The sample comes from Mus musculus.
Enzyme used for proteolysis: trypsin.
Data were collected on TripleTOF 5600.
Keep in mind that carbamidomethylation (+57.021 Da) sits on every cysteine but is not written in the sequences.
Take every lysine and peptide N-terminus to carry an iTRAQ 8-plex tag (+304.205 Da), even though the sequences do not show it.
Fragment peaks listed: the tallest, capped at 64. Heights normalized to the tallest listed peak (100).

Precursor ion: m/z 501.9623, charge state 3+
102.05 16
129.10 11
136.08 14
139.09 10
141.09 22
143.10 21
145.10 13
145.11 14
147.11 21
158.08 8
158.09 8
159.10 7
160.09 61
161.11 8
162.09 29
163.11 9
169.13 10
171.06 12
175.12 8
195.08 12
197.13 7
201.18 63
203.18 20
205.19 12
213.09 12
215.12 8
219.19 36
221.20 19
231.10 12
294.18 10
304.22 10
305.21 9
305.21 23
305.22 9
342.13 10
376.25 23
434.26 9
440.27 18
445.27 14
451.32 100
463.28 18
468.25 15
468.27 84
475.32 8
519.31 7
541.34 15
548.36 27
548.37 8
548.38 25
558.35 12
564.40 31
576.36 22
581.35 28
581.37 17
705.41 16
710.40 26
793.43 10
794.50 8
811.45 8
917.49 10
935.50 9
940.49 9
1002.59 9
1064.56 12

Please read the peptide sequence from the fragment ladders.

Since the precursor at m/z 501.9623 has charge 3+, its neutral mass is 1502.865 Da.

y ions read from the C-terminal end; the starting point is water plus a proton (19.018):
y1 451.32: +432.30 = K(+304.21)
y2 564.40: +113.08 = L/I
y4 794.50: +230.10 = maybe E + T, or M + V; order not shown
From the last y ion to the intact peptide (MH+): 709.37 = an unresolved gap

b series from the N-terminal end, starting value H+ (1.007):
b1 468.27: +467.26 = Y with the terminal +304.21
b2 581.37: +113.10 = L/I
b3 710.40: +129.03 = E
b4 811.45: +101.05 = T
b5 940.49: +129.04 = E
Going from the last b ion to the whole peptide (MH+ minus water): 545.37 = maybe K(+304.21) + L/I; order not shown

We match the spectrum to YIETELK, calculated mass 1502.881 Da. Caveat: nothing in these steps tells L from I.

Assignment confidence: 0.99
Explained peaks: 451.32 is y1, 468.27 is b1, 564.40 is y2, 710.40 is b3, 440.27 is a1, 581.37 is b2, 102.05 is imm E, 136.08 is imm Y, 793.43 is b4-18, 940.49 is b5, 811.45 is b4, 794.50 is y4